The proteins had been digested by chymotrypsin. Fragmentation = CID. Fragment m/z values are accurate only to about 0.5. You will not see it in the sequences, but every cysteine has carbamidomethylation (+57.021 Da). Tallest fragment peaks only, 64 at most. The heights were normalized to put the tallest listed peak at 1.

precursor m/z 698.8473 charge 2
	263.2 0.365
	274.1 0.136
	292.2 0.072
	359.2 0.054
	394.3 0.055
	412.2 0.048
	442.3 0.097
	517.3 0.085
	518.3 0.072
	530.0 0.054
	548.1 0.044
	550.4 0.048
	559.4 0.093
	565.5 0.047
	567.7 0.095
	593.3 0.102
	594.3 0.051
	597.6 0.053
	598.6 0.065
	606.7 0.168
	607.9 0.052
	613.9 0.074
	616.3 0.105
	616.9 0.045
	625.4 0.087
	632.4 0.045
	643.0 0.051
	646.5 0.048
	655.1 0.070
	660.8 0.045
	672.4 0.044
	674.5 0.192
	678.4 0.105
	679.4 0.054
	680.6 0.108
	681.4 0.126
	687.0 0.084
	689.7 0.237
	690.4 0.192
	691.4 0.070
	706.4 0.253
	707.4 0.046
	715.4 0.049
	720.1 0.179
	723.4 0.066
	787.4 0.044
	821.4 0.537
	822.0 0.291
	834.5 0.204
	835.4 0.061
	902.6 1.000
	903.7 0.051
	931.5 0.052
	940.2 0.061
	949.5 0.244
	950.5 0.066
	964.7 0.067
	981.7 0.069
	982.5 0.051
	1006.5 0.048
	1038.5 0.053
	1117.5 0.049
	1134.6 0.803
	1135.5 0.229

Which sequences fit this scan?
1) SRDSFLKDGQPF, probability 0.99

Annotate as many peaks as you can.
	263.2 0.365 [y2]
	274.1 0.136 [?]
	292.2 0.072 [?]
	359.2 0.054 [b3]
	394.3 0.055 [?]
	412.2 0.048 [?]
	442.3 0.097 [?]
	517.3 0.085 [?]
	518.3 0.072 [?]
	530.0 0.054 [?]
	548.1 0.044 [?]
	550.4 0.048 [?]
	559.4 0.093 [?]
	565.5 0.047 [?]
	567.7 0.095 [?]
	593.3 0.102 [b5]
	594.3 0.051 [b5 isotope]
	597.6 0.053 [?]
	598.6 0.065 [?]
	606.7 0.168 [?]
	607.9 0.052 [?]
	613.9 0.074 [?]
	616.3 0.105 [?]
	616.9 0.045 [?]
	625.4 0.087 [?]
	632.4 0.045 [?]
	643.0 0.051 [?]
	646.5 0.048 [?]
	655.1 0.070 [?]
	660.8 0.045 [?]
	672.4 0.044 [?]
	674.5 0.192 [?]
	678.4 0.105 [a6]
	679.4 0.054 [?]
	680.6 0.108 [?]
	681.4 0.126 [?]
	687.0 0.084 [?]
	689.7 0.237 [?]
	690.4 0.192 [?]
	691.4 0.070 [?]
	706.4 0.253 [b6]
	707.4 0.046 [b6 isotope]
	715.4 0.049 [?]
	720.1 0.179 [?]
	723.4 0.066 [?]
	787.4 0.044 [y7-NH3]
	821.4 0.537 [?]
	822.0 0.291 [?]
	834.5 0.204 [b7]
	835.4 0.061 [b7 isotope]
	902.6 1.000 [?]
	903.7 0.051 [?]
	931.5 0.052 [b8-H2O]
	940.2 0.061 [?]
	949.5 0.244 [b8]
	950.5 0.066 [b8 isotope]
	964.7 0.067 [?]
	981.7 0.069 [?]
	982.5 0.051 [?]
	1006.5 0.048 [b9]
	1038.5 0.053 [y9]
	1117.5 0.049 [b10-NH3]
	1134.6 0.803 [b10]
	1135.5 0.229 [?]

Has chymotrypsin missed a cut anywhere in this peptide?
Number missed: 2, directly after F5 and L6.